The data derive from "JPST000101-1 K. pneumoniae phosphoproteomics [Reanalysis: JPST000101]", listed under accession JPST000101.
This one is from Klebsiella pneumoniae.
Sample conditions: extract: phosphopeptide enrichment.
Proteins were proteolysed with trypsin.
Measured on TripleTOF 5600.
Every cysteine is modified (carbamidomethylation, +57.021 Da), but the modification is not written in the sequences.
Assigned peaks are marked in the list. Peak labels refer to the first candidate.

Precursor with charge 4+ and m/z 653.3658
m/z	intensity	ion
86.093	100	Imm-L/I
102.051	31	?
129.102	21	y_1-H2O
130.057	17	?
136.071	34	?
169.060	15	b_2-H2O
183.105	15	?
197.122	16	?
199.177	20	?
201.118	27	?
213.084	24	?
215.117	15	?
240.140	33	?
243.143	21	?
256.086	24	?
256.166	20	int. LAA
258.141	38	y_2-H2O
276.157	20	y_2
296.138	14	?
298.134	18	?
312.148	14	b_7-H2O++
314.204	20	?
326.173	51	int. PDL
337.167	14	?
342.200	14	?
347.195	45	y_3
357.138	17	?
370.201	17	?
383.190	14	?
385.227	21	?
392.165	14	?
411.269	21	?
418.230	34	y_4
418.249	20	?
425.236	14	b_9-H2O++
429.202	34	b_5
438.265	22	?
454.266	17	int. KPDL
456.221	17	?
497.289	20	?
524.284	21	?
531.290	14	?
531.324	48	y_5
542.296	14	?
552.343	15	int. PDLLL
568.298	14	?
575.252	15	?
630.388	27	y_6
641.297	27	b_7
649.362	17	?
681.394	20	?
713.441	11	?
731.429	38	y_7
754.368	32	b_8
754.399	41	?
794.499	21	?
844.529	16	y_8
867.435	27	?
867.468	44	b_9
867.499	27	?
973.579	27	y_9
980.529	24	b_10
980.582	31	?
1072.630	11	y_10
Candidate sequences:
  DAGGKPDLLLIATGSEVEITVLAAEK - 0.50
  DAGGKPDLILIATGSEVEITVLAAEK - 0.50
Mass alone cannot separate the I and L versions.
Precursor neutral mass: 2609.434 Da